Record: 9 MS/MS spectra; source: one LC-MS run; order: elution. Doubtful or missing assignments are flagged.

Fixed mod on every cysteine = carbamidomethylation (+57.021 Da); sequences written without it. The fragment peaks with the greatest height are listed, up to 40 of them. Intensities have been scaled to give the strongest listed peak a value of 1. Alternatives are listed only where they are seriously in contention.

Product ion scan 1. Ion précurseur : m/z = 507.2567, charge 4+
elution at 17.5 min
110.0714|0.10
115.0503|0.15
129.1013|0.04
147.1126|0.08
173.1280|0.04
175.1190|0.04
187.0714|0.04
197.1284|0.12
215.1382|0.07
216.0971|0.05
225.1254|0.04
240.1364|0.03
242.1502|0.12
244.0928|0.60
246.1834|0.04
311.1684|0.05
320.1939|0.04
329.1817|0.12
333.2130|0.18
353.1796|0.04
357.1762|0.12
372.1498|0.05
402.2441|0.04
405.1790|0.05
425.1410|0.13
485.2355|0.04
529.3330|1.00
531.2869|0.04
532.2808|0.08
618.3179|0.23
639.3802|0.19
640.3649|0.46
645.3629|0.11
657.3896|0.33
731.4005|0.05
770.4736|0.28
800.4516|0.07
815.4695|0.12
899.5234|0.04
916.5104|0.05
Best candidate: HGDDLRNTKQEISEINR with an M+1 precursor
Assignment confidence: about even
Other contenders: HGDDLRN(+0.98)TKQEISEINR (less likely)
Peak assignments for the leading candidate: 618.3179 -> y5; 425.1410 -> b4; 110.0714 -> immonium H; 731.4005 -> y6; 531.2869 -> y4; 402.2441 -> y3; 175.1190 -> y1

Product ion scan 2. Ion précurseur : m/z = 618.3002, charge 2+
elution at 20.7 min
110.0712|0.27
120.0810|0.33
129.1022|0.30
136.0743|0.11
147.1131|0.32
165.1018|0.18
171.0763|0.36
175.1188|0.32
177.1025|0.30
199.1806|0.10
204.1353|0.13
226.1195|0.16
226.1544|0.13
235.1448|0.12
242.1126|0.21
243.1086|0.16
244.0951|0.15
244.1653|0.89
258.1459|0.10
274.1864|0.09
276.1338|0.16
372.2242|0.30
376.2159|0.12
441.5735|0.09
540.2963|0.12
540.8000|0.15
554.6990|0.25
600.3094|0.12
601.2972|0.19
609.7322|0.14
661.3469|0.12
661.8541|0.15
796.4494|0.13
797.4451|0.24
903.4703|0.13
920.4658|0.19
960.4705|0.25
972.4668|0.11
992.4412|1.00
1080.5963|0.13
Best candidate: not identified

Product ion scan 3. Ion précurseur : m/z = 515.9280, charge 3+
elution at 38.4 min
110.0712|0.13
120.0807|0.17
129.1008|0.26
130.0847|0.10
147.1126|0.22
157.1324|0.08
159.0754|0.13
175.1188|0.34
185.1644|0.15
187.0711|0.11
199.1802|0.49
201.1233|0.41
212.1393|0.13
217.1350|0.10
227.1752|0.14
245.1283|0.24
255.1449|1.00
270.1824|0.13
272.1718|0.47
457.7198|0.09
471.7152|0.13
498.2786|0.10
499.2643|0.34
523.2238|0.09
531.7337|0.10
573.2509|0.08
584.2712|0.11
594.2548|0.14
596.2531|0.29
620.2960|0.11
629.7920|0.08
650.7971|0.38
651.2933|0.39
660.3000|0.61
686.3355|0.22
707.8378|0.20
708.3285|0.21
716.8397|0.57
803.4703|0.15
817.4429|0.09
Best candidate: LLKEYQELMNVK with a potassium ion in place of a proton (+37.956 Da); the site is not settled
Assignment confidence: highly likely
Peak assignments: 660.3000 -> y10++; 716.8397 -> y11++; 199.1802 -> a2; 651.2933 -> y10-H2O++; 650.7971 -> b10++; 596.2531 -> y9++; 129.1008 -> y1-H2O; 245.1283 -> internal LM; 147.1126 -> y1; 708.3285 -> y11-NH3++; 707.8378 -> y11-H2O++; 227.1752 -> b2; 471.7152 -> b7++; 217.1350 -> internal LM-CO; 531.7337 -> y8++; 130.0847 -> y1-NH3; 523.2238 -> y8-NH3++

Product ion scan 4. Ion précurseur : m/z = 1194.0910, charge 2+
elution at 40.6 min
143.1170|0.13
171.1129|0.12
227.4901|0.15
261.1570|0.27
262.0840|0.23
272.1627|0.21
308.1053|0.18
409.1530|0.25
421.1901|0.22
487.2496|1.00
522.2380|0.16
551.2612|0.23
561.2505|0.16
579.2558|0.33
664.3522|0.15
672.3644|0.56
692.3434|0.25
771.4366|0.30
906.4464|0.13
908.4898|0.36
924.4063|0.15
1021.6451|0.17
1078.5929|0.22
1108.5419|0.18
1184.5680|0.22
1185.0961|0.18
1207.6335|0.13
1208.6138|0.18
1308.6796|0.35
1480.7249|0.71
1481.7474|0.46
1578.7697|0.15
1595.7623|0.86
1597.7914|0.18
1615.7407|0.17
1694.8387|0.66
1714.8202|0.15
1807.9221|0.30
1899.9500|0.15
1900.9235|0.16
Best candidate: GITCFLVDGDTEGLHVGKPENK with an M+1 precursor
Assignment confidence: almost certain
Molecular formula: C103H164N28O35S | Matched intensity: 87% | Cleavages seen: 14 of 21 | Protein: Short/branched chain specific acyl-CoA dehydrogenase, mitochondrial (ACADSB, Q5EAD4) | Location: 231-252
Peak assignments: 487.2496 -> y4; 1595.7623 -> y15; 1480.7249 -> y14; 1694.8387 -> y16; 672.3644 -> y6; 908.4898 -> y8; 1308.6796 -> y12; 579.2558 -> b5; 1807.9221 -> y17; 771.4366 -> y7; 261.1570 -> y2; 692.3434 -> b6; 409.1530 -> internal TCF; 551.2612 -> a5; 262.0840 -> internal TC; 1184.5680 -> prec-H2O++; 1078.5929 -> y10; 421.1901 -> internal CFL; 272.1627 -> b3; 1108.5419 -> y20++; 1185.0961 -> prec-NH3++; 308.1053 -> internal CF; 1615.7407 -> b15; 561.2505 -> b5-H2O; 522.2380 -> internal ITCF; 664.3522 -> a6; 1899.9500 -> b18; 1578.7697 -> y15-NH3; 1714.8202 -> b16; 906.4464 -> b8; 1207.6335 -> y11; 143.1170 -> a2; 171.1129 -> b2

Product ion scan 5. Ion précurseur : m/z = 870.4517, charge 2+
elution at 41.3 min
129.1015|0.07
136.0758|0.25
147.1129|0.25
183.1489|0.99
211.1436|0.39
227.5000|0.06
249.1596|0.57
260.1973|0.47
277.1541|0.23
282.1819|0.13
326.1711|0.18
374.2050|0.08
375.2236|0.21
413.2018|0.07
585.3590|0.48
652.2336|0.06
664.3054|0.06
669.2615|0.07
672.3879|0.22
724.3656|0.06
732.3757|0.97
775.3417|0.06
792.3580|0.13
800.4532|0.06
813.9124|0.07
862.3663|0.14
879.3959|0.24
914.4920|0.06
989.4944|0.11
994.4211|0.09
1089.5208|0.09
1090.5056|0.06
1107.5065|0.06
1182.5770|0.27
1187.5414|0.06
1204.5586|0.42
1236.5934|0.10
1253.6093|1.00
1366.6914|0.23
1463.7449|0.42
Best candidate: LYPIAN(-17.03)GNNQSPIDIK
Assignment confidence: less likely
Other contenders: LYPIANGN(-17.03)NQSPIDIK (less likely)
Peak assignments for the leading candidate: 1253.6093 -> y12; 183.1489 -> internal PI-CO; 732.3757 -> y14++; 249.1596 -> a2; 585.3590 -> y5; 260.1973 -> y2; 1463.7449 -> y14; 211.1436 -> internal PI; 1182.5770 -> y11; 147.1129 -> y1; 136.0758 -> immonium Y; 1366.6914 -> y13; 277.1541 -> b2; 672.3879 -> y6; 375.2236 -> y3; 326.1711 -> internal PID; 282.1819 -> internal PIA; 1236.5934 -> y12-NH3; 374.2050 -> b3; 413.2018 -> internal SPID; 813.9124 -> y15++; 129.1015 -> y1-H2O; 800.4532 -> y7; 914.4920 -> y8

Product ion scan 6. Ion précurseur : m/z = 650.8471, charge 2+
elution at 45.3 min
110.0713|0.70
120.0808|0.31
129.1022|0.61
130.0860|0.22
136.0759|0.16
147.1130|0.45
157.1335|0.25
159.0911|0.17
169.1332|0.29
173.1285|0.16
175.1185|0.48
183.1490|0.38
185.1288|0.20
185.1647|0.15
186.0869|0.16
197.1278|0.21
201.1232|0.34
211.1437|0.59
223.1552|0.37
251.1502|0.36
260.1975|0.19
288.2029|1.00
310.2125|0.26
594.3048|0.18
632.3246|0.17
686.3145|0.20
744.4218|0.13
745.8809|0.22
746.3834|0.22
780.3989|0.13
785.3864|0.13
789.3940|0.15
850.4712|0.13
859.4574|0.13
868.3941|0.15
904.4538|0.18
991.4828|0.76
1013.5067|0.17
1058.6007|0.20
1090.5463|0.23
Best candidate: KKDYEVDLLR with a sodium ion in place of a proton (+21.982 Da) (unlocalised)
Assignment confidence: highly likely
Protein: Nucleolar transcription factor 1 (UBTF, F1MCZ7) | Location: 351-360
Peak assignments: 288.2029 -> y2; 175.1185 -> y1; 686.3145 -> b5; 1013.5067 -> b8; 136.0759 -> immonium Y; 785.3864 -> b6; 744.4218 -> y6

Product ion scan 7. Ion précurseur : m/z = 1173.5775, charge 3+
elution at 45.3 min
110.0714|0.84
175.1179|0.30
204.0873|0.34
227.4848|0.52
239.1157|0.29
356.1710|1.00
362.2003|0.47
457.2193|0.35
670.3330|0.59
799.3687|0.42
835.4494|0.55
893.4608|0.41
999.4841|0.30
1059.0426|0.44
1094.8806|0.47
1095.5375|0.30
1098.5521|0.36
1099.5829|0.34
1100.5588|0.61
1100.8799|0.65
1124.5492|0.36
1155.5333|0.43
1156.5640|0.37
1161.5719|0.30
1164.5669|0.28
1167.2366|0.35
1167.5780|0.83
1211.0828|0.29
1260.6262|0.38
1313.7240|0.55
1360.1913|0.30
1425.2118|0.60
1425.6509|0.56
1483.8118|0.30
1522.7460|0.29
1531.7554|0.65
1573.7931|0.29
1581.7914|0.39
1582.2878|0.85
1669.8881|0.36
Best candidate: FAHTNVESLVN(+0.98)KYDDDGEGITLFRPSHLTNK
Assignment confidence: about even
Peak assignments: 356.1710 -> b3; 1582.2878 -> y28++; 110.0714 -> immonium H; 1167.5780 -> prec-H2O+++; 1531.7554 -> y27++; 1425.2118 -> y25++; 670.3330 -> b6; 1313.7240 -> y11; 835.4494 -> y15++; 362.2003 -> y3; 799.3687 -> b7; 1260.6262 -> y22++; 1098.5521 -> b10; 1124.5492 -> y30+++; 1669.8881 -> y15; 457.2193 -> b4; 1099.5829 -> y9; 1483.8118 -> y13; 999.4841 -> b9; 1522.7460 -> b27++; 1573.7931 -> y28-NH3++; 1211.0828 -> y21++

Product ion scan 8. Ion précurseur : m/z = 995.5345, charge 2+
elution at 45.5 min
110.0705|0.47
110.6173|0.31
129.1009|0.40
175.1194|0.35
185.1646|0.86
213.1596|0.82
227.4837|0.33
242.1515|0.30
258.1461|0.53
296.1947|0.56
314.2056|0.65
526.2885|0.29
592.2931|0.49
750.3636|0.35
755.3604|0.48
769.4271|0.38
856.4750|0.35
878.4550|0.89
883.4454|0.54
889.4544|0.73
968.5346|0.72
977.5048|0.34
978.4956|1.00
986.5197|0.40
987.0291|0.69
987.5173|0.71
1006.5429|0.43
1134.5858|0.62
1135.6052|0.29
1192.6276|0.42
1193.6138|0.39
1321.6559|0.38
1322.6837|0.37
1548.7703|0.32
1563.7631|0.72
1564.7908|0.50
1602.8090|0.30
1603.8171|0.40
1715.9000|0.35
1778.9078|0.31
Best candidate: LVTINQEWKPIEELQK, carrying a sodium ion in place of a proton (+21.982 Da) at an undetermined site
Assignment confidence: highly likely
Protein: Chromosome 10 C15orf48 homolog (C10H15orf48, A5PK67) | Location: 62-77
Peak assignments: 878.4550 -> y7; 185.1646 -> a2; 213.1596 -> b2; 889.4544 -> y14++; 1563.7631 -> y12; 987.0291 -> prec-NH3++; 314.2056 -> b3; 296.1947 -> b3-H2O; 258.1461 -> y2-NH3; 1006.5429 -> y8; 1192.6276 -> y9; 986.5197 -> prec-H2O++; 1603.8171 -> b13 isotope; 129.1009 -> y1-H2O; 1321.6559 -> y10; 1715.9000 -> b14; 1602.8090 -> b13

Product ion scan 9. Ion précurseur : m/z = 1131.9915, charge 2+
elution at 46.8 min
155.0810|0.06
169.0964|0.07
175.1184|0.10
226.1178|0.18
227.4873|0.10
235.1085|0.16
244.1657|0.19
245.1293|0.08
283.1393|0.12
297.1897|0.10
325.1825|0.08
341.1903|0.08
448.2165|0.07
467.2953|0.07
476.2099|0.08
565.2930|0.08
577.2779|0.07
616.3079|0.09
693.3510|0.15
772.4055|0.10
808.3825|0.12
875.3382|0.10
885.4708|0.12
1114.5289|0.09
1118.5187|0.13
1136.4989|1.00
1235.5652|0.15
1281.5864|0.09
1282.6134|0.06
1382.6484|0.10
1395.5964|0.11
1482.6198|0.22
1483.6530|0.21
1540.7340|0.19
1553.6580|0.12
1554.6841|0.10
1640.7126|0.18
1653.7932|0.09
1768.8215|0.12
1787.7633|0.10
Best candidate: AAAN(+0.98)FFSASCVPCADQSSFPK
Assignment confidence: highly likely
Molecular formula: C98H143N25O33S2 | Matched intensity: 52% | Cleavages seen: 11 of 20 | Protein: Serotransferrin (TF, Q29443) | Location: 167-187
Peak assignments: 1136.4989 -> y10; 1482.6198 -> y13; 244.1657 -> y2; 1640.7126 -> y15; 235.1085 -> internal FS; 1235.5652 -> y11; 693.3510 -> y6; 1553.6580 -> y14; 808.3825 -> y7; 1395.5964 -> y12; 1787.7633 -> y16; 476.2099 -> b5; 245.1293 -> internal FP; 565.2930 -> y5; 448.2165 -> a5

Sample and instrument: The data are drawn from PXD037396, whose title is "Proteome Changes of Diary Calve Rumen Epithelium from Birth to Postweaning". Source organism: Bos taurus. Recorded for this sample: strain: Holstein; material: rumen epithelium. For digestion, trypsin was used. Fragment spectra were generated by HCD and measured on Q Exactive HF.